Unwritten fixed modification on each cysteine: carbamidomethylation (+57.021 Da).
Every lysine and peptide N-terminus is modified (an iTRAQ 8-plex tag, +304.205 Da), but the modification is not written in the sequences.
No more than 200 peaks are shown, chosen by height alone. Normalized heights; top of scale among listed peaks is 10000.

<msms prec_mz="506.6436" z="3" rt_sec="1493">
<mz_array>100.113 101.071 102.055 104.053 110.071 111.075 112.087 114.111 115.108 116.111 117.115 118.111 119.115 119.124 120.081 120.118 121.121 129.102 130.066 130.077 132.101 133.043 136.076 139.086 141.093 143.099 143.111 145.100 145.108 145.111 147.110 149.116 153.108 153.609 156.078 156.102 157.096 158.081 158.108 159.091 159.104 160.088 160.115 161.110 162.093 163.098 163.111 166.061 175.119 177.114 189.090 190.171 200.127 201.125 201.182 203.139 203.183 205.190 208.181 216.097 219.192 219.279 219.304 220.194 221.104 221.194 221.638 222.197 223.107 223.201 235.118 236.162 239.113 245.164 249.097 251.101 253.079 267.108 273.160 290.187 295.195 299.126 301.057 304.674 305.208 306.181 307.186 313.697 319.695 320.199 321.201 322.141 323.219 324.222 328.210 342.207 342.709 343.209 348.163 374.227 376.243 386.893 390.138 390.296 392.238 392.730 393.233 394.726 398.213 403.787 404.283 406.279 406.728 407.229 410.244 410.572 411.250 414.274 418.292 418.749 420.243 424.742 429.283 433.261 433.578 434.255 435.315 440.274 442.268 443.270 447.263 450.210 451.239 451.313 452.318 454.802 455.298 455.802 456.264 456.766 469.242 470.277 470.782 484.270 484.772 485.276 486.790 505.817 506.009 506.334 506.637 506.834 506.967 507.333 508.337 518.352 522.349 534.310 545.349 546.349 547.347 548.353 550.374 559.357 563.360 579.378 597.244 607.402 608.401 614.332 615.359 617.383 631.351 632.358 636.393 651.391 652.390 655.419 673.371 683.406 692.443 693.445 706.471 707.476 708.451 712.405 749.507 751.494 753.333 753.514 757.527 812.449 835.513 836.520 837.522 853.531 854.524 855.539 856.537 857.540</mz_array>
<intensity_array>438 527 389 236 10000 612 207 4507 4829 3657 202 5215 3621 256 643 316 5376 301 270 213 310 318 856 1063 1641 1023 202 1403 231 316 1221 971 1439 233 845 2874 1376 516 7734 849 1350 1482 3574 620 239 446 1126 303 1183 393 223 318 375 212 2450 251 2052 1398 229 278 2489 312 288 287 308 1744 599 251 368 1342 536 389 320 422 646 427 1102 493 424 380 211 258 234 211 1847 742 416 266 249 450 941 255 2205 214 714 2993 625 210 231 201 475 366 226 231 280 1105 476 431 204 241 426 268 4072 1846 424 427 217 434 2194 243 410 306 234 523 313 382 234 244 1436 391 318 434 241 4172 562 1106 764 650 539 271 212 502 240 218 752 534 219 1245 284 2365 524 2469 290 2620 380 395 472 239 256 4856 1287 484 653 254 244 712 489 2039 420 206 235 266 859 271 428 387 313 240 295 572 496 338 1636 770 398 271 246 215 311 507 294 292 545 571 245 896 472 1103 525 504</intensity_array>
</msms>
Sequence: LQHEVGVK (almost certain)
Chemical formula: C54[13C]14H116N18[15N]2O18
Calculated mass: 1516.9187 Da
Bond coverage: 7 of 7
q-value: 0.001
Source protein: Gamma-interferon-inducible lysosomal thiol reductase (C7M84_018780, A0A423SGN1)
Position in protein: 149-156
Specificity: one end was not made by the enzyme
Residues the ladder does not order: none
Explained peaks:
110.071,imm. H
121.121,reporter ion
118.111,reporter ion
546.349,b2
115.108,reporter ion
114.111,reporter ion
451.313,y1
406.728,b4²⁺
116.111,reporter ion
119.115,reporter ion
342.207,b3²⁺
418.292,b1
607.402,y3
305.208,cleaved tag
407.229,b4²⁺ M+1
706.471,y4
547.347,b2 M+1
707.476,y4 M+1
484.772,b6²⁺
342.709,b3²⁺ M+1
111.075,imm. H M+1
683.406,b3
836.520,y5 M+1
452.318,y1 M+1
835.513,y5
456.264,b5²⁺
485.276,b6²⁺ M+1
101.071,imm. Q
548.353,b2 M+2
608.401,y3 M+1
518.352,a2
102.055,imm. E
120.118,reporter ion
812.449,b4
456.766,b5²⁺ M+1
837.522,y5 M+2
655.419,a3
534.310,b7²⁺
390.296,a1
486.790,y6²⁺
343.209,b3²⁺ M+2
398.213,b4-NH3²⁺
117.115,reporter ion

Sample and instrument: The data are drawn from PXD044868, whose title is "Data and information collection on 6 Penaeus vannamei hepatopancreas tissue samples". Sample source (organism): Penaeus vannamei. Conditions of this sample: material: hepatopancreas; treatment: white spot syndrome virus infection; time: 12 h post infection. Proteins were subjected to digestion with trypsin. Instrument used: Q Exactive HF.